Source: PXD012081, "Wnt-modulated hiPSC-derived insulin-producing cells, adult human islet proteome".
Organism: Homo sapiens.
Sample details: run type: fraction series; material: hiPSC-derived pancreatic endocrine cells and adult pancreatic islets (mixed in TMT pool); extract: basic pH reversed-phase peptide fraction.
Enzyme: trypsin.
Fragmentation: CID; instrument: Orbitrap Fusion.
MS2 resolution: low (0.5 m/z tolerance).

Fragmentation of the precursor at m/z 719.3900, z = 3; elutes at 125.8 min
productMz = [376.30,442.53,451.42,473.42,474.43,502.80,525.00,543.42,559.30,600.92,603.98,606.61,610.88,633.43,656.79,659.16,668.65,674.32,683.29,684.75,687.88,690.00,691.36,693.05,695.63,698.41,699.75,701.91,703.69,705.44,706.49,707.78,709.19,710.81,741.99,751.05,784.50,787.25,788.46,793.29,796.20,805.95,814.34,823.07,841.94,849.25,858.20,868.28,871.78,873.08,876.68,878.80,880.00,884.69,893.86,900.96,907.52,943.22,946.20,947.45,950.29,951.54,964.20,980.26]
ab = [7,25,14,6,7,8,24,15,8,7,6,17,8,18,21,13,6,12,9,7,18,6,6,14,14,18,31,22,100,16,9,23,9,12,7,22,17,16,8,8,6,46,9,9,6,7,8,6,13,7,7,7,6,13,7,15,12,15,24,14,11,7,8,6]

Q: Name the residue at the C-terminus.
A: It is arginine (R).

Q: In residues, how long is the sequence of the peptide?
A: A total of 17 residues.

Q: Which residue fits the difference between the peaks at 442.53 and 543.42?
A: Measured gap 100.89 versus residue mass 101.05: a match to threonine (T).

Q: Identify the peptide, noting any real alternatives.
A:
1. [+229.1629]-DVTELYLEGNHLTAVPR, probability 99%

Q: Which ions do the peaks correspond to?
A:
- y14++, 805.95
- y4, 442.53
- b11++, 751.05
- b15++, 943.22
- y5, 543.42
- y8, 907.52
- b13++, 858.20
- b14++, 893.86
- y11++, 603.98

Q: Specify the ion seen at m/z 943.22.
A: The m/z 943.22 peak is b15++, meaning the first 15 residues (DVTELYLEGNHLTAV), charge 2+.